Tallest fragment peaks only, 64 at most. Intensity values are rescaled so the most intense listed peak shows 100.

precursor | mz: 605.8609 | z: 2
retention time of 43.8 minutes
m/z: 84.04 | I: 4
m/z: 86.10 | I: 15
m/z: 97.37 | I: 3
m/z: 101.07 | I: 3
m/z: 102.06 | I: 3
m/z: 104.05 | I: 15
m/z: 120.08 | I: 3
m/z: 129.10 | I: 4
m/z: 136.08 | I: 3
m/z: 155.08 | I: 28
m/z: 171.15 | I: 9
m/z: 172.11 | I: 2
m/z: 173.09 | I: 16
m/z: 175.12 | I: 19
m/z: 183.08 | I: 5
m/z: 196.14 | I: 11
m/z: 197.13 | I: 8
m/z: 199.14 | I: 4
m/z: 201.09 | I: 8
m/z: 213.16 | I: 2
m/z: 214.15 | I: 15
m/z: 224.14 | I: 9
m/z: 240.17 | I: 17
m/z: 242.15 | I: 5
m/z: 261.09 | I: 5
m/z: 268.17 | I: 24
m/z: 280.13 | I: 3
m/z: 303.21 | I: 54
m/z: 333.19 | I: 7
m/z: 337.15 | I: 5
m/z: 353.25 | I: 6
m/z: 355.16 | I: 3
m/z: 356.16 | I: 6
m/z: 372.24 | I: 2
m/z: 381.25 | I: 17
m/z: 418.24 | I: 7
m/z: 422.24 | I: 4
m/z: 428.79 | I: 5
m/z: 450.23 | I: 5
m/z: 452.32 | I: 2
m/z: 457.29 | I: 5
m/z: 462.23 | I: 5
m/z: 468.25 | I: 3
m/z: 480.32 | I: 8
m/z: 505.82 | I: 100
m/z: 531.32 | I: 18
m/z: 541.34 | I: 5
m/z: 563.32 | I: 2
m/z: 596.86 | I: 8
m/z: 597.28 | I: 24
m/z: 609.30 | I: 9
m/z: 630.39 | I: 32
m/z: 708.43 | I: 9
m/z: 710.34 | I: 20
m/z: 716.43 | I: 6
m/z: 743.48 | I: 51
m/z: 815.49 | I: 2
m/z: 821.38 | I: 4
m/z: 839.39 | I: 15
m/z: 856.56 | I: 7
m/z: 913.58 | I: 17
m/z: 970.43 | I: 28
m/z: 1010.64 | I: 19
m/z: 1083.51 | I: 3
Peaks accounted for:
505.82 y9^2
303.21 y2
743.48 y6
630.39 y5
155.08 int PG
268.17 int PGI
175.12 y1
1010.64 y9
531.32 y4
913.58 y8
381.25 int PGIL
173.09 a2
86.10 L/I immonium
596.86 prec-18^2
201.09 b2
480.32 int PGILV
418.24 y3
856.56 y7
457.29 y8^2
428.79 y7^2
541.34 y10^2
450.23 b5-18
337.15 b4-18
183.08 b2-18
84.04 E-18 immonium
355.16 b4
468.25 b5
102.06 a1
280.13 b3-18
372.24 y6^2
563.32 b6-18
213.16 int LV
Candidate peptides: {"EAPGILVIDKR": 0.99}
Monoisotopic mass: 1209.7081 Da; Bonds covered: 10 of 10; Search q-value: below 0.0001
Probably co-isolated: QLMETFESAR/2 at m/z 606.29, with b2 242.15, y3 333.19, y4 462.23, y5 609.30, y6 710.34, y7 839.39, y8 970.43, y9 1083.51

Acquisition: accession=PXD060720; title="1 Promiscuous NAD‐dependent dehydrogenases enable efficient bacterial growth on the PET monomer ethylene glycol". Species of origin: Paracoccus denitrificans SD1. Conditions of this sample: material: cells. Proteolysis: trypsin. Acquired on Orbitrap Exploris 480 with HCD.